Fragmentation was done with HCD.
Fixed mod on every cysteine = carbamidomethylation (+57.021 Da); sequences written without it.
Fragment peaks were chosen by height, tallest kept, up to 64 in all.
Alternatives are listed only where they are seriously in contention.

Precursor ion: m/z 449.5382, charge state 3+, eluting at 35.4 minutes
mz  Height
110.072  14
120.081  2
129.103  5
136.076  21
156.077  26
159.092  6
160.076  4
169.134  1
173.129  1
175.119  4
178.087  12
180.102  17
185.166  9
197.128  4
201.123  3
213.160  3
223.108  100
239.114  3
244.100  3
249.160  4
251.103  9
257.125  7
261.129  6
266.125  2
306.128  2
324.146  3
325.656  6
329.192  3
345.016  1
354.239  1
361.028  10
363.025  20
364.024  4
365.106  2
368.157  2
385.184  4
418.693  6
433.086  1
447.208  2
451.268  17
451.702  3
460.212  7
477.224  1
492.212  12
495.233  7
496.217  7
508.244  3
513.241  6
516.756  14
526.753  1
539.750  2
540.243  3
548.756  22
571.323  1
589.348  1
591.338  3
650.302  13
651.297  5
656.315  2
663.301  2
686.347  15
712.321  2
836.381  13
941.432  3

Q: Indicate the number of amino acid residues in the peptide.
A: 10 amino acid residues.

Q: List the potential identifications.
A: SYLM(ox)WHQQTH (high, 99%)

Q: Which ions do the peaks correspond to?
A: 110.072 imm H, 136.076 imm Y, 156.077 y1, 159.092 imm W, 223.108 a2, 239.114 y2-H2O, 251.103 b2, 257.125 y2, 261.129 internal-LM(ox), 266.125 internal-HQ, 324.146 internal-WH, 325.656 y5^2+, 368.157 y3-NH3, 385.184 y3, 418.693 y6^2+, 447.208 internal-LM(ox)W, 460.212 y7-CH4SO^2+, 492.212 y7^2+, 495.233 y4-H2O, 496.217 y4-NH3, 513.241 y4, 516.756 y8-CH4SO^2+, 539.750 y8-H2O^2+, 540.243 y8-NH3^2+, 548.756 y8^2+, 650.302 y5, 836.381 y6

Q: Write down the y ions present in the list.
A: y1, y2, y3, y4, y5, y6, y7 and y8.

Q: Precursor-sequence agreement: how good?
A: m/z (calc) = 449.5364; error = +4.0 ppm.

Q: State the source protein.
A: Zinc finger protein 805 (ZNF805, Q5CZA5), residues 356 to 365; number of other genes with the same peptide: 1.

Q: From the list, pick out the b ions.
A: b2.